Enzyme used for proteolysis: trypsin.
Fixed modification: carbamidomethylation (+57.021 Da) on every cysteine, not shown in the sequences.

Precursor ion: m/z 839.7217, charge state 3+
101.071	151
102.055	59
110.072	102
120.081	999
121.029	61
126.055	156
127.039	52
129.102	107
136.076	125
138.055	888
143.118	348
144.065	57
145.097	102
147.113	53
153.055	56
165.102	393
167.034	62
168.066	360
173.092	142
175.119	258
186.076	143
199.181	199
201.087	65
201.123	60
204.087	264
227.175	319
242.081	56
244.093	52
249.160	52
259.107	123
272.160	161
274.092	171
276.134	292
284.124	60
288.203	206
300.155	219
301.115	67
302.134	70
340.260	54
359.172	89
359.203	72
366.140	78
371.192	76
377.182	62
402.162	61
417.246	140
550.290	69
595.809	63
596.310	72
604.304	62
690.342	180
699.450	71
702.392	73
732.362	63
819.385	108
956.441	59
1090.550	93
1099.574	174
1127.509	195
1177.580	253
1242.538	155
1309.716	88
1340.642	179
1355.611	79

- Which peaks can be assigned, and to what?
  * 175.119 = y1
* 288.203 = y2
* 417.246 = y3
* 690.342 = y6
* 819.385 = y7
* 956.441 = y8
* 1127.509 = y10
* 1242.538 = y11
* 1355.611 = y12
* 276.134 = b2
* 377.182 = b3
* 259.107 = b2-NH3
* 359.172 = b3-H2O
* 284.124 = internal TAE-H2O
* 301.115 = internal GQD
* 302.134 = internal TAE
* 402.162 = internal TGQD
* 101.071 = immonium Q
* 102.055 = immonium E
* 110.072 = immonium H
* 120.081 = immonium F

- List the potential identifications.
  FQTAEATGQDLLDGNHEASDEIR - almost certain, 99%

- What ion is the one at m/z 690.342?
  mz=690.342; ion=y6; description=the last 6 residues (ASDEIR), charge 1+

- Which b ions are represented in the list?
  b2 and b3.

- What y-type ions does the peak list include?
  y1, y2, y3, y6, y7, y8, y10, y11 and y12.

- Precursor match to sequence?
  Computed m/z 839.7211, giving +0.7 ppm error.